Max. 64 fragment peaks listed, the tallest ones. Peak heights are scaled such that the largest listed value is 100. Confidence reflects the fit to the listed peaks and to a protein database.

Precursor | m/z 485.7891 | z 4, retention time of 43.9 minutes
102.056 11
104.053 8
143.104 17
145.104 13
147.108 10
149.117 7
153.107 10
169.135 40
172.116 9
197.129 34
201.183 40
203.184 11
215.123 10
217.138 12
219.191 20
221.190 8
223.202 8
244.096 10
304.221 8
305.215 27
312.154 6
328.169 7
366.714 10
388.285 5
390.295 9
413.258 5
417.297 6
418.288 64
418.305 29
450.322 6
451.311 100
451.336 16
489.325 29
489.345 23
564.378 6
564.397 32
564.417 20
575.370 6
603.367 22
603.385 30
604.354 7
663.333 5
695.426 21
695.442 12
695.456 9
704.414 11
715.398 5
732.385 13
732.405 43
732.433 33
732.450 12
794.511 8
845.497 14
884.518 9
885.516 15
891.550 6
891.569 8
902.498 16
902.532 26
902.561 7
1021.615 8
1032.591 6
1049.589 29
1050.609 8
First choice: (+304.21)-LANEIGFPVMIK(+304.21) - very strong
PTMs: an iTRAQ 8-plex tag on the N-terminus and an iTRAQ 8-plex tag on K12
Chemical formula: C76[13C]14H150N20[15N]2O22S
Calculated mass: 1939.1426 Da
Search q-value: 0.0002
Neutral mass: 1939.127 Da
Ion assignments:
102.056: imm. E
104.053: imm. M
305.215: whole tag
328.169: int PVM
390.295: a1
418.305: b1
451.311: y1
489.325: b2
564.397: y2
575.370: a3
603.385: b3
695.442: y3
704.414: a4
715.398: b4-17
732.433: b4
794.511: y4
845.497: b5
884.518: b6-18
885.516: b6-17
891.569: y5
902.532: b6
1021.615: y6-17
1032.591: b7-17
1049.589: b7
1050.609: b7 isotope

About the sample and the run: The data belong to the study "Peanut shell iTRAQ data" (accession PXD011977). Source species: Arachis hypogaea. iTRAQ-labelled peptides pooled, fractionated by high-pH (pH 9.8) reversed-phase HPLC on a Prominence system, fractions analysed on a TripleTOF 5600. Recorded for this sample: run type: fraction series; material: shell; extract: high-pH reversed-phase peptide fraction; itraq channels: mixed treatment conditions. Proteolysis was carried out with trypsin. Run on TripleTOF 5600.